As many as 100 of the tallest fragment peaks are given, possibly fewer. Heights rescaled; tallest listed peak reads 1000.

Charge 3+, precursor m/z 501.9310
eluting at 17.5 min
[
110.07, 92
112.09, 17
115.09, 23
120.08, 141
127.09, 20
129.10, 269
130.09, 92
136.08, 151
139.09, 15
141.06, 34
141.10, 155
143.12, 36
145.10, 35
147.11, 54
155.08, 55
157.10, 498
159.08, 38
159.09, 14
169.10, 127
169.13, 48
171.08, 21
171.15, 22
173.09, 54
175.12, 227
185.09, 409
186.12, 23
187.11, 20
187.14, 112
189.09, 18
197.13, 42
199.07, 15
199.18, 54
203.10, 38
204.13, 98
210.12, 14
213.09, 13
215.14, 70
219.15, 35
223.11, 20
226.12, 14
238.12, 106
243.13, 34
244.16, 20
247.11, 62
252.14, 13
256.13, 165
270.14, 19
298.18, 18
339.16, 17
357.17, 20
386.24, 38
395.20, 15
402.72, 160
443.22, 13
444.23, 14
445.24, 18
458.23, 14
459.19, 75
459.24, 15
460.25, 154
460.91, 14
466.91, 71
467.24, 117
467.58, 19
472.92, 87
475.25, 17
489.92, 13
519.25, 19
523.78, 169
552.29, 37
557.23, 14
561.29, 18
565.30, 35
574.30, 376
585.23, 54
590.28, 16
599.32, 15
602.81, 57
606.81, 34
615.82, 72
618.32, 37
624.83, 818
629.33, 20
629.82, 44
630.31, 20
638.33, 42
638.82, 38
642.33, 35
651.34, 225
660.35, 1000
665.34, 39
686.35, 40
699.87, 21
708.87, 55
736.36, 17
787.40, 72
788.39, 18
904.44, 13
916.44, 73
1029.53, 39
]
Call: SPATTLETSRPSTR (confident)
Molecular formula: C61H106N20O24
Share of listed intensity explained: 71%
From protein: Ketoreductase domain-containing protein (PTTT1_LOCUS50457, A0A8J9TMW8)
Protein positions: 5-18
Protein's organism: Phaeodactylum tricornutum
Precursor neutral mass: 1502.771 Da
Identified fragments:
175.12: y1
460.25: y4
402.72: y7 2+
467.24: y8 2+
523.78: y9 2+
574.30: y10 2+
624.83: y11 2+
660.35: y12 2+
708.87: y13 2+
472.92: y13 3+
185.09: b2
256.13: b3
357.17: b4
665.34: b13 2+
443.22: y4-NH3
599.32: y5-NH3
686.35: y6-NH3
787.40: y7-NH3
916.44: y8-NH3
1029.53: y9-NH3
565.30: y10-H2O 2+
615.82: y11-H2O 2+
651.34: y12-H2O 2+
699.87: y13-H2O 2+
238.12: b3-H2O
339.16: b4-H2O
157.10: a2
141.10: internal PA-CO
145.10: internal AT-CO
155.08: internal AT-H2O
169.10: internal PA
171.08: internal TS-H2O
173.09: internal AT
187.14: internal TL-CO
189.09: internal TS
197.13: internal TL-H2O
203.10: internal TT
215.14: internal TL
243.13: internal LE
270.14: internal PAT
112.09: Imm-R-NH3

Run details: Sample source (organism): Phaeodactylum tricornutum. Sample details: material: cells. Proteolytic enzyme: trypsin. Note that the instrument was Q Exactive Plus.